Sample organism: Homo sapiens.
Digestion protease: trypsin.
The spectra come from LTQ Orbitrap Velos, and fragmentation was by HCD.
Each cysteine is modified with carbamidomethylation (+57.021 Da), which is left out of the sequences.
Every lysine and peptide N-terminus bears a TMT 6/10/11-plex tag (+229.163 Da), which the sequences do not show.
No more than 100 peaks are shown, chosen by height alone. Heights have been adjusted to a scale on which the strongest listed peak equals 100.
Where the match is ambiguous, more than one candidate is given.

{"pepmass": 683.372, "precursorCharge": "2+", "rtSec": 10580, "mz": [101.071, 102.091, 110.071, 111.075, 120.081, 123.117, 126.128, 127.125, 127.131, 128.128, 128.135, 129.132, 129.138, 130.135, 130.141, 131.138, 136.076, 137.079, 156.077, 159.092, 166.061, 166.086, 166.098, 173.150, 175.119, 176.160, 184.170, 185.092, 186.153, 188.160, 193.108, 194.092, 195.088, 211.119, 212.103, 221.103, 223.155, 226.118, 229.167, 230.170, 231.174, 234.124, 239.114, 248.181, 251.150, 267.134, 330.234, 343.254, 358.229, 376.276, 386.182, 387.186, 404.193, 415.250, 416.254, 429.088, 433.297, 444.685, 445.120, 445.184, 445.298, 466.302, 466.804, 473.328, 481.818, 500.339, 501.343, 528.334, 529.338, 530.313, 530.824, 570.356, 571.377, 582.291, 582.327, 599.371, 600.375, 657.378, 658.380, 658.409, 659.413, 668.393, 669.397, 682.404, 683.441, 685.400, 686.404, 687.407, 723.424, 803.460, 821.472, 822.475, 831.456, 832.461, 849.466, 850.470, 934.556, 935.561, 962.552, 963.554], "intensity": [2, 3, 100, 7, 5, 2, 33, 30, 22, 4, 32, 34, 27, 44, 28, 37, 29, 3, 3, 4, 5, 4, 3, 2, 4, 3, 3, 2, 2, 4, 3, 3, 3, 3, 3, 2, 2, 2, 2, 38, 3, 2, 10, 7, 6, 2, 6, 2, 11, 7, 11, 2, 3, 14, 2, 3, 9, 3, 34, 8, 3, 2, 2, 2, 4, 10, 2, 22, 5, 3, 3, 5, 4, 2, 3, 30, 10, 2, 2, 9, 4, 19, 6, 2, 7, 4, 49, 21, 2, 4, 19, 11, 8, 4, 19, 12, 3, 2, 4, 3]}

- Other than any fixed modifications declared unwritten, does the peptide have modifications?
  No reportable modification.

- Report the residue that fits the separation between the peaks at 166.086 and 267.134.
  Peak-to-peak difference 101.048; matches threonine (T), residue mass 101.048.

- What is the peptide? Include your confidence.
  QGLASYLHTF
Estimated confidence: 0.99

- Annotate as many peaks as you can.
  - immonium Q, 101.071
- immonium H, 110.071
- immonium H 13C, 111.075
- immonium F, 120.081
- reporter, 126.128
- reporter, 127.125
- reporter, 127.131
- reporter, 128.128
- reporter, 128.135
- reporter, 129.132
- reporter, 129.138
- reporter, 130.135
- reporter, 130.141
- reporter, 131.138
- immonium Y, 136.076
- immonium Y 13C, 137.079
- y1, 166.086
- internal HT-CO, 211.119
- internal HT-H2O, 221.103
- internal LH-CO, 223.155
- cleaved tag, 230.170
- cleaved tag 13C, 231.174
- internal HT, 239.114
- internal LH, 251.150
- y2, 267.134
- a1, 330.234
- b1, 358.229
- y3-H2O, 386.182
- y3-H2O 13C, 387.186
- y3, 404.193
- b2, 415.250
- b2 13C, 416.254
- a3, 500.339
- a3 13C, 501.343
- b3, 528.334
- b3 13C, 529.338
- a4, 571.377
- b4, 599.371
- b4 13C, 600.375
- a5, 658.409
- a5 13C, 659.413
- b5-H2O, 668.393
- b5-H2O 13C, 669.397
- b5, 686.404
- b5 13C, 687.407
- a6, 821.472
- a6 13C, 822.475
- b6-H2O, 831.456
- b6-H2O 13C, 832.461
- b6, 849.466
- b6 13C, 850.470
- a7, 934.556
- a7 13C, 935.561
- b7, 962.552
- b7 13C, 963.554

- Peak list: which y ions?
  y1, y2 and y3.

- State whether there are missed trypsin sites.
  There are none.

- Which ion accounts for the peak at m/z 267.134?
  m/z 267.134 represents y2, namely the last 2 residues (TF), charge 1+.